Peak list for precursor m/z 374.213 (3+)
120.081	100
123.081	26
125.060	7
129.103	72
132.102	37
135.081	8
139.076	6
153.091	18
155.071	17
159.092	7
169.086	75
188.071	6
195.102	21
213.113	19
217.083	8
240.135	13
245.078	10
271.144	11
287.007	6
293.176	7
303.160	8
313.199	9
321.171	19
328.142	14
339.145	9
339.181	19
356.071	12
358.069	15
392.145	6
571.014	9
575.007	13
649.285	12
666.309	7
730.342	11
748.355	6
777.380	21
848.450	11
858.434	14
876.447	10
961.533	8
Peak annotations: y1 (132.102); b5 (649.285); b6 (777.380); b7 (876.447); b2-18 (240.135); b7-18 (858.434); a7 (848.450); internal EDF (392.145); imm. F (120.081)
Suggested sequence: KEDFEKVIL
Assignment confidence: 0.99
Modified residues: none; Formula: C52H85N11O16; Calculated monoisotopic mass: 1119.6176 Da; Backbone bonds with an ion: 4 of 8; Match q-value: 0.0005; Protein: Bifunctional glutamate/proline--tRNA ligase (EPRS1, P07814); Residues: 245-253; Organism: Homo sapiens; Measured neutral mass: 1119.617 Da

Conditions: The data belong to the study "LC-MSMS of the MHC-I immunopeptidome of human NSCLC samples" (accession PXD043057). The analysed material came from Homo sapiens. Experimental condition: material: lung tumor tissue; clinical group: non-small cell lung carcinoma; extract: MHC class I immunoprecipitation (W6/32), eluted peptides. Which protease was used? None; the peptides were measured undigested. For these measurements the instrument was orbitrap.